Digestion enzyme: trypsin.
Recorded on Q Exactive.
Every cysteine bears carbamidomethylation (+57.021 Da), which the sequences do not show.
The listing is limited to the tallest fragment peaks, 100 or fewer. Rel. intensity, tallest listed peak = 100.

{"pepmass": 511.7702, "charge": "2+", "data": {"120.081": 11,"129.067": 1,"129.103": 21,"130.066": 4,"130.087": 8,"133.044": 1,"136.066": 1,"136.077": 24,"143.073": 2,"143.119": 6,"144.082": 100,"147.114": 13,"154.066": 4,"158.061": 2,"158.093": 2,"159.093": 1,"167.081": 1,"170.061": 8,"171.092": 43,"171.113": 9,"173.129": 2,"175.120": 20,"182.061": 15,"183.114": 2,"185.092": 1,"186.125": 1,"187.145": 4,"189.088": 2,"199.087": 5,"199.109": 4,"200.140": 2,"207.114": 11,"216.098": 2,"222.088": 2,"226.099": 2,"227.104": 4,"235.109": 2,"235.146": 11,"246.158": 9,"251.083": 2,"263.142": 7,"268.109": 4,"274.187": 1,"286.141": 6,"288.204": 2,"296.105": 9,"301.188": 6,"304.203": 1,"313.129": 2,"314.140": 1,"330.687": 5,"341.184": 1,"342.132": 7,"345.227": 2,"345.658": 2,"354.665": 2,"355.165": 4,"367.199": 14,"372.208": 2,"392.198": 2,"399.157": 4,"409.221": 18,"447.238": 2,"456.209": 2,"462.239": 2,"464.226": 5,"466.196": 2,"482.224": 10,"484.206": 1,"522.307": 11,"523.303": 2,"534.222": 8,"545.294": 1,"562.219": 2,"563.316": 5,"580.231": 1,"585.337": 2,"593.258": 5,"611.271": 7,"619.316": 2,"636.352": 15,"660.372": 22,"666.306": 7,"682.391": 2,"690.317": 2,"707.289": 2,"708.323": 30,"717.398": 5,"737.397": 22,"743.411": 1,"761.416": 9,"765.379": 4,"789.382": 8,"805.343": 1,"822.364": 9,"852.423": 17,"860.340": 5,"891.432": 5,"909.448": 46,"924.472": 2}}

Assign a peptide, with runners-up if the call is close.
LGDTNLYAR (firm, 99%)

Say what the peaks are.
136.077 → Y immonium
143.119 → a2
158.093 → y1-NH3
171.113 → b2
175.120 → y1
246.158 → y2
286.141 → b3
392.198 → y3-NH3
409.221 → y3
462.239 → int. NLYA
484.206 → b5-NH3
522.307 → y4
636.352 → y5
737.397 → y6
852.423 → y7
891.432 → y8-H2O
909.448 → y8

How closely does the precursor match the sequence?
Calc. m/z 511.7669, error +6.4 ppm.